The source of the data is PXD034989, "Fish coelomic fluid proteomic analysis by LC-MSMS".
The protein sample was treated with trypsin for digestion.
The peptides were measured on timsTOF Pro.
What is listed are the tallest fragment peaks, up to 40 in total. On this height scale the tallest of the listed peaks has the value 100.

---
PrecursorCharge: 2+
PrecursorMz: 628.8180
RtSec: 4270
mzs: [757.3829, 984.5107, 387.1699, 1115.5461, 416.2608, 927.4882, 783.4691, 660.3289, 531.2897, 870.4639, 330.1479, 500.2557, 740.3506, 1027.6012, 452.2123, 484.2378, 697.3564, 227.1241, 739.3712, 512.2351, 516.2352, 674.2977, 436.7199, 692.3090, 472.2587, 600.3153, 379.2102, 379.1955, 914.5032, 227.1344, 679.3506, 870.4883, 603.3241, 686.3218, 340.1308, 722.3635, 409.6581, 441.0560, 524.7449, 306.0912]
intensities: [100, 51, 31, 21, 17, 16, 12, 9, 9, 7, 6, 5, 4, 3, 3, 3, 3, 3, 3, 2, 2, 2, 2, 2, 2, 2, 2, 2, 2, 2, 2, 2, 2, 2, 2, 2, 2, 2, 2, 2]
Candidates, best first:
1. [Acetyl]-VMGGLPEDGLAR, firm, 99%
Modified residues: acetylation on the N-terminus
Chemical formula: C53H89N15O18S
Mass error: -1.3 ppm
Matched intensity: 83%
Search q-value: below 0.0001
Measured neutral mass: 1255.621 Da
Stretches of unproven order: G9-R12
Ions assigned:
b3: 330.1479
y7²⁺: 379.1955
b4: 387.1699
y4: 416.2608
a5: 472.2587
b5: 500.2557
internal PEDGL: 512.2351
y5: 531.2897
y6: 660.3289
y7-H2O: 739.3712
y7-NH3: 740.3506
y7: 757.3829
y8: 870.4639
y9: 927.4882
y10: 984.5107
y11: 1115.5461